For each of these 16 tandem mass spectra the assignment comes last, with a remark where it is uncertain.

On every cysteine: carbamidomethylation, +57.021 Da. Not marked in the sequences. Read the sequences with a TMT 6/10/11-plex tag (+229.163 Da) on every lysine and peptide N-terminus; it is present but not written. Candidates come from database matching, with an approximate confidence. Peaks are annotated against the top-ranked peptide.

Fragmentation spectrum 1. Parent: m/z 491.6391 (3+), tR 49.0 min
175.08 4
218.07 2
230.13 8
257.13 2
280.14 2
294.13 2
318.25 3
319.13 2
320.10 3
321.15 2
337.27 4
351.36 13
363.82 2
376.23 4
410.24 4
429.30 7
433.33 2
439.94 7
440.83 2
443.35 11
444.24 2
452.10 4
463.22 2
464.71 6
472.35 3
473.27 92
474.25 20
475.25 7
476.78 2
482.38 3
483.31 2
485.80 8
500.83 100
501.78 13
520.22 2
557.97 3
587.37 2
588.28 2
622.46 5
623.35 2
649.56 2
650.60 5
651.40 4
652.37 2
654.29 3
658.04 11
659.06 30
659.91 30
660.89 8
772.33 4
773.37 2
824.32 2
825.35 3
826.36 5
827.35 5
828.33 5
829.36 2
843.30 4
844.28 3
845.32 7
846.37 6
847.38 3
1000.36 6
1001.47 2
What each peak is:
376.23,y(1)
473.27,y(2)
772.33,y(5)
587.37,b(1)
351.36,b(2)^2
443.35,b(4)^2
1000.36,b(5)
500.83,b(5)^2
485.80,p-H2O^3
474.25,y(2) iso1
773.37,y(5) iso1
1001.47,b(5) iso1
Best match: KNPSDPK
Chance of being right: 30%
Other candidates: QDEAVILVK 5%
More than one peptide fits the precursor and some of the fragments.

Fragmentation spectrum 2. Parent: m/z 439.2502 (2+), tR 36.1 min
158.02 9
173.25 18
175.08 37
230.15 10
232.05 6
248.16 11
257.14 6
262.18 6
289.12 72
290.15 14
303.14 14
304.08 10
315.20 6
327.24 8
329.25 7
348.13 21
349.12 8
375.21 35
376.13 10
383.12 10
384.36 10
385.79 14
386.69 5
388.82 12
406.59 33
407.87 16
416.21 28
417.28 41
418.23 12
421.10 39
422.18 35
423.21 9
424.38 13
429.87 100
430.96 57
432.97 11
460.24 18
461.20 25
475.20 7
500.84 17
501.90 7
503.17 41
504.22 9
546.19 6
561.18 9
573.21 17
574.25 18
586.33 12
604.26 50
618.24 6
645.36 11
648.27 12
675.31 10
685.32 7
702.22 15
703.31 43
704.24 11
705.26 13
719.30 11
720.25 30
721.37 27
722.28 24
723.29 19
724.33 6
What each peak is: none
Best match: no reliable match

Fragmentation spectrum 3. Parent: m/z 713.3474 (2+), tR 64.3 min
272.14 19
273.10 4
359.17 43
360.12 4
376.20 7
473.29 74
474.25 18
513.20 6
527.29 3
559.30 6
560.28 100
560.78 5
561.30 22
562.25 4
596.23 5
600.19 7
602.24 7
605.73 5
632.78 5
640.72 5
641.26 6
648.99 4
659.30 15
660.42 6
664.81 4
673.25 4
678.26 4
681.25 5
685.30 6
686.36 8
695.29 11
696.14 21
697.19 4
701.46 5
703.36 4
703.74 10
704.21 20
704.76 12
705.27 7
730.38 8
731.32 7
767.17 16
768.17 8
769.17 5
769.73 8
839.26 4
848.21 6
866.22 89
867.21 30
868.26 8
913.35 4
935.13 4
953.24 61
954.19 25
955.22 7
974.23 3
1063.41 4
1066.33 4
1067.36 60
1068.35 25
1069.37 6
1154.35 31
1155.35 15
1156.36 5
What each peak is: none
Best match: no peptide assigned

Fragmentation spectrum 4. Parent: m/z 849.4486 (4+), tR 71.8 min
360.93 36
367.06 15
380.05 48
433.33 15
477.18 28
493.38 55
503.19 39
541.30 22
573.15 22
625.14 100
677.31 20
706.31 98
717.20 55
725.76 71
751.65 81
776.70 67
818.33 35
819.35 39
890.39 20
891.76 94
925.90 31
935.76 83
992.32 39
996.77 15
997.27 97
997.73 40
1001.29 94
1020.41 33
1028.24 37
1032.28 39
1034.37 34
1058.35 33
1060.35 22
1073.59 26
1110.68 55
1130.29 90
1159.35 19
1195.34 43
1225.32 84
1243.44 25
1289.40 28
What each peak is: none
Best match: none found

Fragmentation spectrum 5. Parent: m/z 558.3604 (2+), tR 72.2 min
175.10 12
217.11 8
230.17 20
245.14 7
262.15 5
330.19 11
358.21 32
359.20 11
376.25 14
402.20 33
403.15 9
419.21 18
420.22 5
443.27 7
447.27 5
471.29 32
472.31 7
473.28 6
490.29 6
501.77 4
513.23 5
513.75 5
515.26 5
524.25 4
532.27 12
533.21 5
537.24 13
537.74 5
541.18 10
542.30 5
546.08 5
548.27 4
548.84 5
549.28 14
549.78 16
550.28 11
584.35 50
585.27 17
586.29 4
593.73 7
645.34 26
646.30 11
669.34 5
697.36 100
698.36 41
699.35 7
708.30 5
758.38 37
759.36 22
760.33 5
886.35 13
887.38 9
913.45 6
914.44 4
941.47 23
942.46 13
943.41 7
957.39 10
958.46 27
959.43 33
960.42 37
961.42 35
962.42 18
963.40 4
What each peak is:
175.10,y(1)
419.21,y(3)
532.27,y(4)
645.34,y(5)
758.38,y(6)
358.21,b(1)
471.29,b(2)
584.35,b(3)
697.36,b(4)
941.47,b(6)
402.20,y(3)-NH3
515.26,y(4)-NH3
330.19,a(1)
443.27,a(2)
549.28,p-H2O^2
359.20,b(1) iso1
403.15,y(3)-NH3 iso1
420.22,y(3) iso1
472.31,b(2) iso1
533.21,y(4) iso1
585.27,b(3) iso1
646.30,y(5) iso1
698.36,b(4) iso1
759.36,y(6) iso1
942.46,b(6) iso1
Best match: QILLPFR
Chance of being right: 75%

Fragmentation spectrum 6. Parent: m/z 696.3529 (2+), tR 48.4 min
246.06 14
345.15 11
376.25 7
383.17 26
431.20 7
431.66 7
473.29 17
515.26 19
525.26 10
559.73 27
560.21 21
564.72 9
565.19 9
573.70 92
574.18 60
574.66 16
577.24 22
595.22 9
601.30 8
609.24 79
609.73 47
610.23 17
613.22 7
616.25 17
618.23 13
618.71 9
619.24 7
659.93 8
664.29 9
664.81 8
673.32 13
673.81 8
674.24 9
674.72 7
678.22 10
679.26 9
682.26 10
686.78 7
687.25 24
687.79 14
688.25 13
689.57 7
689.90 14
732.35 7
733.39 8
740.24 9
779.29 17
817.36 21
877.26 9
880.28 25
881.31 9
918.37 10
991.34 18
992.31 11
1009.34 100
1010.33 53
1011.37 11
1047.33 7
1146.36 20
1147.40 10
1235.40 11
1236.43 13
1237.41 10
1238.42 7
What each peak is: none
Best match: unknown

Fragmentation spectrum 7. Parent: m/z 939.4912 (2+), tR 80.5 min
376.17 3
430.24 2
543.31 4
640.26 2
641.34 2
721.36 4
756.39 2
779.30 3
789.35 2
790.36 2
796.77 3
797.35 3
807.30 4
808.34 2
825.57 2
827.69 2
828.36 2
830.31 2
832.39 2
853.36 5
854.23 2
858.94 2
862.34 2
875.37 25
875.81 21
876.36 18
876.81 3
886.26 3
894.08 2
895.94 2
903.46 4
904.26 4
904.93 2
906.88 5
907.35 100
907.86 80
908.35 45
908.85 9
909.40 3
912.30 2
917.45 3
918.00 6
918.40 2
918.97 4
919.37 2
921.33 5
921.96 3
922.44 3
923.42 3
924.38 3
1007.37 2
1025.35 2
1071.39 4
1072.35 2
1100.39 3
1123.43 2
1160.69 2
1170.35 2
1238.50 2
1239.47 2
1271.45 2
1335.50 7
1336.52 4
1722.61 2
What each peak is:
376.17,y(1)
853.36,y(5)
924.38,y(6)
1071.39,y(7)
1170.35,y(8)
1271.45,y(9)
807.30,b(5)
1025.35,b(7)
907.35,y(6)-NH3
789.35,b(5)-H2O
1007.37,b(7)-H2O
779.30,a(5)
808.34,b(5) iso1
854.23,y(5) iso1
1072.35,y(7) iso1
Best match: M[Oxidation]VMTVFACLM[Oxidation]GK
Chance of being right: 70%
Other candidates: MVM[Oxidation]TVFACLM[Oxidation]GK 30%
The fragments leave the site open.

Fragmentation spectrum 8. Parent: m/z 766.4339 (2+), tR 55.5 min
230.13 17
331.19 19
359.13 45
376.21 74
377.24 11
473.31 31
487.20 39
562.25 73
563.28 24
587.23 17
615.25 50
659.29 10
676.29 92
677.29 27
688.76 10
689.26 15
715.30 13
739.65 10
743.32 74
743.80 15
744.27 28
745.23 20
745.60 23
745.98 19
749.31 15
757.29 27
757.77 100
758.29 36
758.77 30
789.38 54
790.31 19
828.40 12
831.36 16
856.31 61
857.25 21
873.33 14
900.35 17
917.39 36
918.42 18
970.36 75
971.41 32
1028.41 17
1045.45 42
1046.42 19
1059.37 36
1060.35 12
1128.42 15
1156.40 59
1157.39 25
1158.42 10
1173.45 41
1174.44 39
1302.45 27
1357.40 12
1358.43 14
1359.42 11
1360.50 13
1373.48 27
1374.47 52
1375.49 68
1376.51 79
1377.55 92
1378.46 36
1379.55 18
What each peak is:
376.21,y(1)
562.25,y(2)
676.29,y(3)
789.38,y(4)
917.39,y(5)
1045.45,y(6)
1173.45,y(7)
359.13,b(1)
487.20,b(2)
615.25,b(3)
743.32,b(4)
856.31,b(5)
970.36,b(6)
1156.40,b(7)
659.29,y(3)-NH3
331.19,a(1)
587.23,a(3)
715.30,a(4)
828.40,a(5)
757.29,p-H2O^2
758.29,p-NH3^2
377.24,y(1) iso1
563.28,y(2) iso1
677.29,y(3) iso1
790.31,y(4) iso1
857.25,b(5) iso1
918.42,y(5) iso1
971.41,b(6) iso1
1046.42,y(6) iso1
1157.39,b(7) iso1
Best match: EQQQLNWK
Chance of being right: 99%
Backbone bonds with an ion: 7 of 7 | Source protein: Integrin beta-7 (ITGB7, P26010) | Species: Homo sapiens

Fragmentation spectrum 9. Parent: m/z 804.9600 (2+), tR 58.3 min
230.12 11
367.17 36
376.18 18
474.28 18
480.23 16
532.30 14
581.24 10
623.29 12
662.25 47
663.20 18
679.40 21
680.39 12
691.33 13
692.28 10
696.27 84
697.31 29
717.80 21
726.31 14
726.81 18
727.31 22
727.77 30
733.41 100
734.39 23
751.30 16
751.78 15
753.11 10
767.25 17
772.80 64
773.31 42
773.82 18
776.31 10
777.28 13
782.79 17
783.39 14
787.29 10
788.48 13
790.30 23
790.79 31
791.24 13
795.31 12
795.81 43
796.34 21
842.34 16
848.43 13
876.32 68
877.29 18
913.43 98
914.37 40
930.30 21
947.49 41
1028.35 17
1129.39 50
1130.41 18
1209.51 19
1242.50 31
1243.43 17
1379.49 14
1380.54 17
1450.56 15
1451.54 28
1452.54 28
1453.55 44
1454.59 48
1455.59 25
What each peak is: none
Best match: unidentified

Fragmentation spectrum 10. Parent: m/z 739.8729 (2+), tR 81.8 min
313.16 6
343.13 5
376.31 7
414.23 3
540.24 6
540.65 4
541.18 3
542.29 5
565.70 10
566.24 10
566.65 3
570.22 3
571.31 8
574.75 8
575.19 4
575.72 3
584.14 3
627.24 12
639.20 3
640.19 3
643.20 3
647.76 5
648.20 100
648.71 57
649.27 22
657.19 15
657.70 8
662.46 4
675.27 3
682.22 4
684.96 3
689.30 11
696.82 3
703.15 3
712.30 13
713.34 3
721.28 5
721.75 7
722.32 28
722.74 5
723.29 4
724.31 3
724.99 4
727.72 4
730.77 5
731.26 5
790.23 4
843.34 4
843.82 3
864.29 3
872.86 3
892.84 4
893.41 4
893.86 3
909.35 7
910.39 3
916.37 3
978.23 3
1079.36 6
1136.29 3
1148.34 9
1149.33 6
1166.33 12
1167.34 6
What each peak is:
313.16,y(2)
703.15,y(6)
790.23,y(7)
1136.29,y(11)
343.13,b(1)
414.23,b(2)
542.29,b(4)
689.30,b(5)
1079.36,b(9)
1166.33,b(10)
1148.34,b(10)-H2O
1149.33,b(10)-H2O iso1
1167.34,b(10) iso1
Best match: LAGAFSSDTSFF
Chance of being right: 85%
Backbone bonds with an ion: 7 of 11

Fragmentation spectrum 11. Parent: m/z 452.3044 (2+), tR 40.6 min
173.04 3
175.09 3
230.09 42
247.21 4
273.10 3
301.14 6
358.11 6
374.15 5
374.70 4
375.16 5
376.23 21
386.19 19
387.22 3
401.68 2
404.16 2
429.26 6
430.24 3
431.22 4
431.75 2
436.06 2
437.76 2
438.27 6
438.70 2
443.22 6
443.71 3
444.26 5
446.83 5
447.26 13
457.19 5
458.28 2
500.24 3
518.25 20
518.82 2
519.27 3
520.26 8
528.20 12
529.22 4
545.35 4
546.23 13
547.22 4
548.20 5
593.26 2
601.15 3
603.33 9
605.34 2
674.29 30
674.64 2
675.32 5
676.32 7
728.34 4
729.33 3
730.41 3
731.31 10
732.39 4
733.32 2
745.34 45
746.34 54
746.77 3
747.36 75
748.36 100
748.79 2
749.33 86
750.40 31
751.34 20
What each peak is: none
Best match: none found

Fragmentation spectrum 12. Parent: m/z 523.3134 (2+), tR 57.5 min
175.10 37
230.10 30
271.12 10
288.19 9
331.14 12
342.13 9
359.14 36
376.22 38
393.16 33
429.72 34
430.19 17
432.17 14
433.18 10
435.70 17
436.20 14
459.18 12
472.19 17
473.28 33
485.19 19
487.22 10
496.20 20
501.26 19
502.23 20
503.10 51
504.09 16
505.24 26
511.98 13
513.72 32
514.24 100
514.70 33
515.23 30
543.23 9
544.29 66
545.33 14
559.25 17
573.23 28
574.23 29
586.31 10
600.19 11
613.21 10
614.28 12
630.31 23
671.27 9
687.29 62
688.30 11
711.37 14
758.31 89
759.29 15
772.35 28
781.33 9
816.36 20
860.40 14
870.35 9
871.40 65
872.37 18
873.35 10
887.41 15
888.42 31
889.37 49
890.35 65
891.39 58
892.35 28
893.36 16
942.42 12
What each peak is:
175.10,y(1)
288.19,y(2)
487.22,y(4)
574.23,y(5)
687.29,y(6)
359.14,b(1)
472.19,b(2)
559.25,b(3)
630.31,b(4)
758.31,b(5)
871.40,b(6)
271.12,y(2)-NH3
331.14,a(1)
514.24,p-H2O^2
688.30,y(6) iso1
759.29,b(5) iso1
872.37,b(6) iso1
Best match: EISAQIR
Chance of being right: 75%

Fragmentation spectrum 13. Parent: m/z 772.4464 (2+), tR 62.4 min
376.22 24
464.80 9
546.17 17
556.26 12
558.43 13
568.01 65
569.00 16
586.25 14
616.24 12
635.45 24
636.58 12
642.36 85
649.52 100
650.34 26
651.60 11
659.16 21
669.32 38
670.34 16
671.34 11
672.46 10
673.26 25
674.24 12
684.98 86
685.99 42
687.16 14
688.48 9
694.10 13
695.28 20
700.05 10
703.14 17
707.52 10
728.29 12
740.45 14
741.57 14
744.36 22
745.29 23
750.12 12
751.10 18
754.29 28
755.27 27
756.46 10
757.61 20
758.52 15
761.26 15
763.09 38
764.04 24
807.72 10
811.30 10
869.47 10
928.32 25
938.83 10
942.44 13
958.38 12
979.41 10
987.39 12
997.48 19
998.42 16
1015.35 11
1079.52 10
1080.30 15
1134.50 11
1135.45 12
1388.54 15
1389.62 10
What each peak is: none
Best match: unidentified

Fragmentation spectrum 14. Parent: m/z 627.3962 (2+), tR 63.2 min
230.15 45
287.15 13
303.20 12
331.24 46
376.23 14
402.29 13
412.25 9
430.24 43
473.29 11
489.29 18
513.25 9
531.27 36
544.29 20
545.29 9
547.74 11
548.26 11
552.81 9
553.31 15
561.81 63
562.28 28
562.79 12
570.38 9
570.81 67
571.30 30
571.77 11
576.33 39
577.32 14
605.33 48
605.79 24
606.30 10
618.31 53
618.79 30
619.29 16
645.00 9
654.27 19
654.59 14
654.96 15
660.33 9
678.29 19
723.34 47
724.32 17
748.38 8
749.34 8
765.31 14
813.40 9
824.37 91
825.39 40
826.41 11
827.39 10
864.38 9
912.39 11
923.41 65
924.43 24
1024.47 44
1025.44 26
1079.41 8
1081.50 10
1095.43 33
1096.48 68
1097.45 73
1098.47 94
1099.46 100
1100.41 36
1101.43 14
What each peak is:
489.29,y(2)
576.33,y(3)
723.34,y(4)
824.37,y(5)
923.41,y(6)
331.24,b(1)
430.24,b(2)
531.27,b(3)
678.29,b(4)
765.31,b(5)
561.81,b(6)^2
412.25,b(2)-H2O
513.25,b(3)-H2O
660.33,b(4)-H2O
303.20,a(1)
402.29,a(2)
618.31,p-H2O^2
577.32,y(3) iso1
724.32,y(4) iso1
825.39,y(5) iso1
924.43,y(6) iso1
Best match: TVTFSKL
Chance of being right: 90%
Backbone bonds with an ion: 6 of 6 | Source protein: Delta(3,5)-Delta(2,4)-dienoyl-CoA isomerase, mitochondrial (ECH1, Q13011) | Species: Homo sapiens

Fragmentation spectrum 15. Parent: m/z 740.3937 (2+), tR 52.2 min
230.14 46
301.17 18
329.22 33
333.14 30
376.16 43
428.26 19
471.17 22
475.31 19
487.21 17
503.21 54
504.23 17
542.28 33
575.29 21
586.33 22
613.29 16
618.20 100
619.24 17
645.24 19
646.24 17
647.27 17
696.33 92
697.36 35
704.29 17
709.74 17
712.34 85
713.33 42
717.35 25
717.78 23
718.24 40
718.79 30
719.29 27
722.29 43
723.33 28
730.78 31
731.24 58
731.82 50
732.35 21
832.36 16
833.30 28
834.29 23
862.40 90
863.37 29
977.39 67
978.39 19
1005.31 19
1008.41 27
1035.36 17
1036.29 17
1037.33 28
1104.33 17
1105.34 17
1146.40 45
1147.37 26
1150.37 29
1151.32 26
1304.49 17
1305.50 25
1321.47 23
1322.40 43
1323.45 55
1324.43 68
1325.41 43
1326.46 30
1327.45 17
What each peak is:
376.16,y(1)
504.23,y(2)
575.29,y(3)
862.40,y(5)
977.39,y(6)
503.21,b(3)
618.20,b(4)
719.29,b(5)
1104.33,b(8)
487.21,y(2)-NH3
475.31,a(3)
731.24,p-H2O^2
619.24,b(4) iso1
863.37,y(5) iso1
978.39,y(6) iso1
Best match: GTDDTWAQK
Chance of being right: 70%

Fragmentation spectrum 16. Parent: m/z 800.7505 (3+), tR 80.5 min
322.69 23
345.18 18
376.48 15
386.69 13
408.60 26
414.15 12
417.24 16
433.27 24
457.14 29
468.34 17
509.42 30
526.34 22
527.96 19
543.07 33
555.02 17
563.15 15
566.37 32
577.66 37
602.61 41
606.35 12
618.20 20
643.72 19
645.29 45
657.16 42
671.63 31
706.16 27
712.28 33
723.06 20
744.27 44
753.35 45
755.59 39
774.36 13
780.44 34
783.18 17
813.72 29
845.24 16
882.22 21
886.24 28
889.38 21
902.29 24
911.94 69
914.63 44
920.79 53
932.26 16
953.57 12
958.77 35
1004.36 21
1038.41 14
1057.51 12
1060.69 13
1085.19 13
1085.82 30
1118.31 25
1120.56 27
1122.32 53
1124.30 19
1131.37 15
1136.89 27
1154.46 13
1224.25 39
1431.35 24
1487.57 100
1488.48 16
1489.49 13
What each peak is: none
Best match: no peptide assigned

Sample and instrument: The study's record names Homo sapiens and Bos taurus. The study maps C-terminal cyclic imide post-translational modifications in proteins and tests whether the E3 ligase adaptor cereblon recognises them as degrons. Proteomes of tissues (red blood cells, bovine lens) and human cell lines were profiled by TMT-labelled quantitative proteomics to see how cereblon regulates these modifications globally. Digestion: trypsin. Instrument: Orbitrap Fusion Lumos (fragmentation by CID). Expect fragment mass errors of up to 0.5 m/z.